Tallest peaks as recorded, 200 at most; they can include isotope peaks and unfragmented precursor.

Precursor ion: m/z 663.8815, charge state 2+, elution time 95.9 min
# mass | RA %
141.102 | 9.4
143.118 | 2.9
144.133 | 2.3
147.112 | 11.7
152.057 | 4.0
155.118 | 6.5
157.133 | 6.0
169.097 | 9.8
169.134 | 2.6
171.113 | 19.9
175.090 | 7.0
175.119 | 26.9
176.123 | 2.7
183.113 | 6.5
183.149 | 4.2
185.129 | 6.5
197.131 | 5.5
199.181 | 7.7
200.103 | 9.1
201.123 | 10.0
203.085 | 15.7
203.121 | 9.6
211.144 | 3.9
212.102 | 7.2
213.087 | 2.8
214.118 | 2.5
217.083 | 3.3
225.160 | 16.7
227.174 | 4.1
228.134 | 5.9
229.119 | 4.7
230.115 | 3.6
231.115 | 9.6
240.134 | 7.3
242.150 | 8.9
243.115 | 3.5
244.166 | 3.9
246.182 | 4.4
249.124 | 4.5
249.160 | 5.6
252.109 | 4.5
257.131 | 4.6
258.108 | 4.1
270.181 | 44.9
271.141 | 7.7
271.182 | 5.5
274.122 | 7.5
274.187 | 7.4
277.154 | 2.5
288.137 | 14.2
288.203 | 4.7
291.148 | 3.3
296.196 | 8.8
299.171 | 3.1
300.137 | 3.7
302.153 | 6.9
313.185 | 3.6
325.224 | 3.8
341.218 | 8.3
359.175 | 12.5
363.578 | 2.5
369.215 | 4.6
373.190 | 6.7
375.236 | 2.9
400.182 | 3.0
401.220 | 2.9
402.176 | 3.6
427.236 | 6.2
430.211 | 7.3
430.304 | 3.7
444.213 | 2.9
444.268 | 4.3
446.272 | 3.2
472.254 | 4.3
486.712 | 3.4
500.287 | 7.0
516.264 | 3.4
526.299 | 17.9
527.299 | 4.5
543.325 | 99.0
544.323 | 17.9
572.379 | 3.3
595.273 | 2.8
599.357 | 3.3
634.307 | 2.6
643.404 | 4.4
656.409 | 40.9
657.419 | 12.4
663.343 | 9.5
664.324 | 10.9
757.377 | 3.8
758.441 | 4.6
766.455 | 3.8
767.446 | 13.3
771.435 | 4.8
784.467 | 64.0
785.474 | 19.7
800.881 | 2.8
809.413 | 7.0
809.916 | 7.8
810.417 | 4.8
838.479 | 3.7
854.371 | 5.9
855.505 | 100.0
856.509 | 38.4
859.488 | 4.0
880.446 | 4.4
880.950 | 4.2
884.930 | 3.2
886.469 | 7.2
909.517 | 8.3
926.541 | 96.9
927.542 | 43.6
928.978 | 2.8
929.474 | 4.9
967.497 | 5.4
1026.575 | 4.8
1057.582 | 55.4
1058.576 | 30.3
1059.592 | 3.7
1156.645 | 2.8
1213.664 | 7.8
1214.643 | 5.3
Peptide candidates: {"LGVMAAQLPASLR": 0.99}
Mods: none
Formula: C58H103N17O16S
Error: -0.4 ppm
Matched intensity: 72%
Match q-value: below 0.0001
From protein: UDP-N-acetylmuramate--L-alanyl-gamma-D-glutamyl-meso-2,6-diaminoheptandioate ligase (mpl, Q1LIU4)
Position in protein: 387-399
Taxon: Cupriavidus metallidurans
Stretches of unproven order: none
Annotation: 141.102 is int. PA-28, 143.118 is a2, 169.097 is int. PA, 171.113 is b2, 175.090 is int. MA-28, 175.119 is y1, 176.123 is y1 13C, 183.113 is int. SL-18, 183.149 is int. LP-28, 200.103 is int. AQ, 201.123 is int. SL, 203.085 is int. MA, 203.121 is int. VM-28, 211.144 is int. LP, 231.115 is int. VM, 242.150 is int. QL, 270.181 is b3, 271.141 is int. AAQ, 271.182 is b3 13C, 274.122 is int. MAA, 288.137 is int. GVM, 288.203 is y2, 302.153 is int. VMA, 313.185 is int. AQL, 359.175 is int. GVMA, 369.215 is int. LPAS, 373.190 is int. VMAA, 375.236 is y3, 401.220 is b4, 446.272 is y4, 472.254 is b5, 526.299 is y5-17, 527.299 is y5-17 13C, 543.325 is y5, 544.323 is y5 13C, 656.409 is y6, 766.455 is y7-18, 767.446 is y7-17, 784.467 is y7, 785.474 is y7 13C, 838.479 is y8-17, 855.505 is y8, 856.509 is y8 13C, 909.517 is y9-17, 926.541 is y9, 927.542 is y9 13C, 1057.582 is y10, 1058.576 is y10 13C, 1156.645 is y11, 1213.664 is y12

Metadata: The sample under study is from Cupriavidus metallidurans CH34. Sample conditions: medium: Tris-buffered mineral salt medium with sodium gluconate. Protease used: trypsin. The peptide ions were fragmented by HCD; the mass spectrometer was Orbitrap Exploris 480.